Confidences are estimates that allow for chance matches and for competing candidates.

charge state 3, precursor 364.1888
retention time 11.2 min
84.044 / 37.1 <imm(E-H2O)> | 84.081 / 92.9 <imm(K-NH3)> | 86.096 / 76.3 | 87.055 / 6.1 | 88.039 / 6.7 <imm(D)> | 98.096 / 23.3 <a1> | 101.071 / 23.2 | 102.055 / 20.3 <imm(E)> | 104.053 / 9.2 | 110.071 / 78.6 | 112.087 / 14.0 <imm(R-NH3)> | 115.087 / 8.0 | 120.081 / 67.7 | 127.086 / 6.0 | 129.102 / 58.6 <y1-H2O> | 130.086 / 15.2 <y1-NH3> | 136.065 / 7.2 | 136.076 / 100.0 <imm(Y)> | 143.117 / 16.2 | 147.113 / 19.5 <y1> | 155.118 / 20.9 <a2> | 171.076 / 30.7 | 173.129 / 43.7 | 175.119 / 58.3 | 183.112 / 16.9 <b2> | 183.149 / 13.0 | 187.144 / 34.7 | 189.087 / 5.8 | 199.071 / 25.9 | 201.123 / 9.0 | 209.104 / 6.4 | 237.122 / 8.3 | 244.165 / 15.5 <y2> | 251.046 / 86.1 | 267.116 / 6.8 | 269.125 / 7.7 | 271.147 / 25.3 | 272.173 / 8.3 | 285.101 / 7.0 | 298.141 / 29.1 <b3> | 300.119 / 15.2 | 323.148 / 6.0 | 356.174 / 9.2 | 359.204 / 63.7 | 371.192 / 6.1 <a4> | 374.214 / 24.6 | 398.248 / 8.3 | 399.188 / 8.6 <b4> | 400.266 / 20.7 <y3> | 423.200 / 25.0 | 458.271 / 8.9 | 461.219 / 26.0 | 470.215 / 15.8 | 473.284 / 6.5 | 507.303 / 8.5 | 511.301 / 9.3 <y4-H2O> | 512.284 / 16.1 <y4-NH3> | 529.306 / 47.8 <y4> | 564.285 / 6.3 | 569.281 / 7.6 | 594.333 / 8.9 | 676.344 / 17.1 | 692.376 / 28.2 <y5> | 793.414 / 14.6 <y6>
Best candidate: [+26.0157]-VGDTYERPK [85%]
Monoisotopic mass: 1089.5455 Da
Precursor error: -0.8 ppm
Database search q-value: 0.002
Protein match: Fibronectin (FN1, P02751)
Position in protein: 108-116

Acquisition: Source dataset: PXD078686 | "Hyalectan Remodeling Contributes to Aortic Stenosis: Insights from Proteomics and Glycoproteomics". Origin (species): Homo sapiens. Experimental condition: material: aortic valve leaflet; extract: 4 M guanidine hydrochloride extract (core matrisome), deglycosylated. Proteolysis was carried out with trypsin. Mass spectrometer Q Exactive HF, fragmentation HCD.